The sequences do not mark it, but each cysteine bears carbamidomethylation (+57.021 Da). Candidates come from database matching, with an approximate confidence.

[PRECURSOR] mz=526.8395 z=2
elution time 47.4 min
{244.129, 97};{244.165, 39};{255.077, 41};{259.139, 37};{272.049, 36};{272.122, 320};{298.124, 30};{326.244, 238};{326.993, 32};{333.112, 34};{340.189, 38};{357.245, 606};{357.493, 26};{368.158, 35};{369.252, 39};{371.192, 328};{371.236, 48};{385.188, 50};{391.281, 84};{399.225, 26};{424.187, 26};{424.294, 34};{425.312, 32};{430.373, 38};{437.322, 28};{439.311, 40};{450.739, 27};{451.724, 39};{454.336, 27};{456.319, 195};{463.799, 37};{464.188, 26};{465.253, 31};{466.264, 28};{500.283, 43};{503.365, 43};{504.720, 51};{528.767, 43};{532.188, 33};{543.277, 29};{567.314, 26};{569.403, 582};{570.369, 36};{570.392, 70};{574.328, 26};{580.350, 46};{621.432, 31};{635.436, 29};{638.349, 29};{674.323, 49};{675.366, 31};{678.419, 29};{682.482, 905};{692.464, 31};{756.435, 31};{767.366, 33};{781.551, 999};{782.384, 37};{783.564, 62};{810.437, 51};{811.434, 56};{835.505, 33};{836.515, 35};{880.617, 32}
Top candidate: DGVVILVPLK [very strong]
Mods: none
Formula: C50H89N11O13
Bond coverage: 6 of 9
Neutral mass: 1051.664 Da
Peak annotations:
ion	m/z
y3+	357.245
y4+	456.319
y5+	569.403
y6+	682.482
y7+	781.551
y7++	391.281
y8+	880.617
b3+	272.122
b4+	371.192
b5-H2O+	466.264
b7-H2O+	678.419
a3+	244.129
internal VIL	326.244
internal VVIL	425.312

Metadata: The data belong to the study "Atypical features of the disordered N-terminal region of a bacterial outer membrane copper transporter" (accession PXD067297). Species of origin: Caulobacter vibrioides NA1000. Experimental condition: strain: NA1000; medium: PYE. Digestion enzyme: trypsin. The instrument was timsTOF Pro.